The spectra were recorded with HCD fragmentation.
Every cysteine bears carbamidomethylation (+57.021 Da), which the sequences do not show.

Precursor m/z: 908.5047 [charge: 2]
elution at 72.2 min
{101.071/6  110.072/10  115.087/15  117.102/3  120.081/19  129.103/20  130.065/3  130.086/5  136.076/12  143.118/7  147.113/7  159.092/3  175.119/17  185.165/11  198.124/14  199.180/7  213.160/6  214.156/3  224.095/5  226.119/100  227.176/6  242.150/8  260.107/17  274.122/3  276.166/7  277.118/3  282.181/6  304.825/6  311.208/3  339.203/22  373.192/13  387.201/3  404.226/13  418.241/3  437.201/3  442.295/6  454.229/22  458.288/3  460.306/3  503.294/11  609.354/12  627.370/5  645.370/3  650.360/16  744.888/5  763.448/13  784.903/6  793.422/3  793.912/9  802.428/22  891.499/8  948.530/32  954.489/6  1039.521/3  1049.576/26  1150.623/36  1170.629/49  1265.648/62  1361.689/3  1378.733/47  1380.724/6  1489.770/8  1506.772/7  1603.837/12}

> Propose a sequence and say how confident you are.
1. VLPQIDTTGQLFVQTR (99%)

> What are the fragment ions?
* 175.119 = y1
* 276.166 = y2
* 404.226 = y3
* 503.294 = y4
* 650.360 = y5
* 763.448 = y6
* 891.499 = y7
* 948.530 = y8
* 1049.576 = y9
* 1150.623 = y10
* 1265.648 = y11
* 1378.733 = y12
* 1603.837 = y14
* 802.428 = y14 2+
* 213.160 = b2
* 387.201 = y3-NH3
* 1489.770 = y13-NH3
* 744.888 = y13-H2O 2+
* 793.422 = y14-H2O 2+
* 793.912 = y14-NH3 2+
* 185.165 = a2
* 198.124 = internal-PQ-CO
* 214.156 = internal-QI-CO
* 226.119 = internal-PQ
* 242.150 = internal-QI
* 339.203 = internal-LPQ
* 454.229 = internal-PQID
* 101.071 = Q immonium
* 120.081 = F immonium

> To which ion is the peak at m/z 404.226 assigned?
At m/z 404.226 the ion is y3, which denotes the last 3 residues (QTR), charge 1+.

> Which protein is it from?
Acyl-CoA dehydrogenase family member 11 (ACAD11, Q709F0), residues 362 to 377.